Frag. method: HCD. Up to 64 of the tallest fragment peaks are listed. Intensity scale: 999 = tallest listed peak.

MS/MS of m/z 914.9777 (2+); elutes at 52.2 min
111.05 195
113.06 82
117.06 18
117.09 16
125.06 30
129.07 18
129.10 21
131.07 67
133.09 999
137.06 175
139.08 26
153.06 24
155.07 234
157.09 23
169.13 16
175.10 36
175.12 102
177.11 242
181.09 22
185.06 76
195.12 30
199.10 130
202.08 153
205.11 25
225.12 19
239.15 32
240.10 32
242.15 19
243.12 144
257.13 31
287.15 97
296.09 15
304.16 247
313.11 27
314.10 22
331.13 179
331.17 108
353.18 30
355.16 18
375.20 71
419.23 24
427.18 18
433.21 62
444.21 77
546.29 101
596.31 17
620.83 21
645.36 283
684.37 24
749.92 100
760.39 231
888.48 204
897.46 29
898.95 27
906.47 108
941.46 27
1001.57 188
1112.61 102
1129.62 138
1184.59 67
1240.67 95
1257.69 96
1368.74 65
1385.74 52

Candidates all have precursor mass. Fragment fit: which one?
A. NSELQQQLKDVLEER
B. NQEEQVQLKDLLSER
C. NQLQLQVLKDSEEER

Option: A; peptide: NSELQQQLKDVLEER. The number of matched b and y ions is 17 for A, 2 for B and 3 for C.

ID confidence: high
Fragment matches: 645.36 (y5), 304.16 (y2), 760.39 (y6), 888.48 (y7), 1001.57 (y8), 331.13 (b3), 202.08 (b2), 1129.62 (y9), 906.47 (prec-NH3^2), 175.12 (y1), 1112.61 (y9-NH3), 546.29 (y4), 749.92 (y12^2), 1257.69 (y10), 1240.67 (y10-NH3), 444.21 (b4), 185.06 (b2-NH3), 1184.59 (b10), 1368.74 (y11-NH3), 433.21 (y3), 1385.74 (y11), 257.13 (internal QQ), 313.11 (b3-H2O), 941.46 (b8), 684.37 (y11-H2O^2), 314.10 (b3-NH3), 620.83 (y10-NH3^2), 242.15 (internal LQ), 427.18 (b4-NH3)